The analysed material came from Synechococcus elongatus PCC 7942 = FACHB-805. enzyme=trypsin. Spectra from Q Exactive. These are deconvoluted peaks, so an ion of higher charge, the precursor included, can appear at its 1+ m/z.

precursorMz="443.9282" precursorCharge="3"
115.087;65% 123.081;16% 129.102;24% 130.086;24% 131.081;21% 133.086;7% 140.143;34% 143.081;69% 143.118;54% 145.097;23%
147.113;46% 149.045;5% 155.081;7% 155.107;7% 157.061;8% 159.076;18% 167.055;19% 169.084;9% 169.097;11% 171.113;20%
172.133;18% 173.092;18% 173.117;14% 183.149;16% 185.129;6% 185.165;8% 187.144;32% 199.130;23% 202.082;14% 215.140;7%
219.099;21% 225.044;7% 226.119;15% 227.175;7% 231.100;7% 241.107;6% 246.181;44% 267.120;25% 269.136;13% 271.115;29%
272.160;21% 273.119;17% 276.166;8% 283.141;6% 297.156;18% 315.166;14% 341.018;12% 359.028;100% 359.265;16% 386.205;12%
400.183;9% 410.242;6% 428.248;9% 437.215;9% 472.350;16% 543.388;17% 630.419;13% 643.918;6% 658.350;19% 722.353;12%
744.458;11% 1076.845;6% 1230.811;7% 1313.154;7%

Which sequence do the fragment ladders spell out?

With a charge of 3+, the precursor at m/z 443.9282 amounts to 1328.763 Da as a neutral molecule.

y series from the C-terminal end, starting value H2O + H+ (19.018):
y1 147.113: +128.095 = K
y2 246.181: +99.068 = V
y3 359.265: +113.084 = L/I
y4 472.350: +113.085 = L/I
y5 543.388: +71.038 = A
y6 630.419: +87.031 = S
y7 744.458: +114.039 = N
Beyond the last y ion, up to the whole peptide (MH+): 585.31 = a gap, left open

Reading the b ions from the N-terminus, with a proton (1.007) as the start:
b2 143.081: +142.074 = a mass that would fit A + A
b4 315.166: +172.085 = tentatively A + T, order unknown
b5 428.248: +113.082 = L/I

b 428.248 plus y 744.458 differs from the neutral mass plus two protons by 158.07 = tentatively A + S, or G + T, order unknown

From these steps alone: [142.074][172.085]L[158.07]NSALLVK. I and L are not distinguished.

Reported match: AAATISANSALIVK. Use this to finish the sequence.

142.074 = AA (calculated 142.074)
172.085 = AT (calculated 172.085)
158.07 = SA (calculated 158.069)
Whole peptide: calculated 1328.766 Da, measured 1328.763.

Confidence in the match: high, 99%
Labelled peaks: 115.087 a2; 129.102 y1-H2O; 130.086 y1-NH3; 143.081 b2; 147.113 y1; 246.181 y2; 272.160 int ISA; 273.119 int SAN; 297.156 b4-H2O; 315.166 b4; 359.265 y3; 386.205 int ISAN; 410.242 b5-H2O; 428.248 b5; 472.350 y4; 543.388 y5; 630.419 y6; 744.458 y7